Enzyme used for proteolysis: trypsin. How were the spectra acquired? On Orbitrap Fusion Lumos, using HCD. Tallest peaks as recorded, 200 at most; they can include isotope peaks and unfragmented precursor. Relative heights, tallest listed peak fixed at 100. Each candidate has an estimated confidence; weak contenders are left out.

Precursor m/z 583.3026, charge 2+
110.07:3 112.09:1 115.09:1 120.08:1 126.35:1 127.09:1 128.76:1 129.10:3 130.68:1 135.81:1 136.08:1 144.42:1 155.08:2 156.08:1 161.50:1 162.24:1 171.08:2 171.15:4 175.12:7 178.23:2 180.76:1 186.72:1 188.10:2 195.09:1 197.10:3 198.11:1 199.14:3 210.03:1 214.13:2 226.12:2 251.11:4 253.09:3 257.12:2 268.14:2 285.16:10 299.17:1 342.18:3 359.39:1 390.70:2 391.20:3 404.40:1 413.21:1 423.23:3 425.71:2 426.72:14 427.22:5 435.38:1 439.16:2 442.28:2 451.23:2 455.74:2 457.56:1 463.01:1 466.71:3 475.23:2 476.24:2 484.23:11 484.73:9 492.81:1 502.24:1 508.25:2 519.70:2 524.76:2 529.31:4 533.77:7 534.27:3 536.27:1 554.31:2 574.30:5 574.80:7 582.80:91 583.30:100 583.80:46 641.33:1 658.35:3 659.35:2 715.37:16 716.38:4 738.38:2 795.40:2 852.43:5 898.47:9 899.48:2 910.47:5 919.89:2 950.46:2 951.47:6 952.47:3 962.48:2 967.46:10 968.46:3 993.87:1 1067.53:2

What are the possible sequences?
VVDHGESGPLR [secure, 99%]

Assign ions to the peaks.
110.07 (Imm-H); 112.09 (Imm-R-NH3); 127.09 (internal GP-CO); 155.08 (internal GP); 171.15 (a2); 175.12 (y1); 195.09 (internal HG); 199.14 (b2); 253.09 (internal DH); 423.23 (a4); 426.72 (y8(2+)); 427.22 (y8(2+) M+1); 439.16 (internal DHGE); 442.28 (y4); 451.23 (b4); 475.23 (y9-H2O(2+)); 484.23 (y9(2+)); 484.73 (y9(2+) M+1); 508.25 (b5); 524.76 (y10-H2O(2+)); 529.31 (y5); 533.77 (y10(2+)); 534.27 (y10(2+) M+1); 574.30 (precursor-H2O(2+)); 574.80 (precursor-H2O(2+) M+1); 583.30 (precursor(2+)); 583.80 (precursor(2+) M+1); 641.33 (y6-NH3); 658.35 (y6); 659.35 (y6 M+1); 715.37 (y7); 716.38 (y7 M+1); 852.43 (y8); 967.46 (y9); 968.46 (y9 M+1)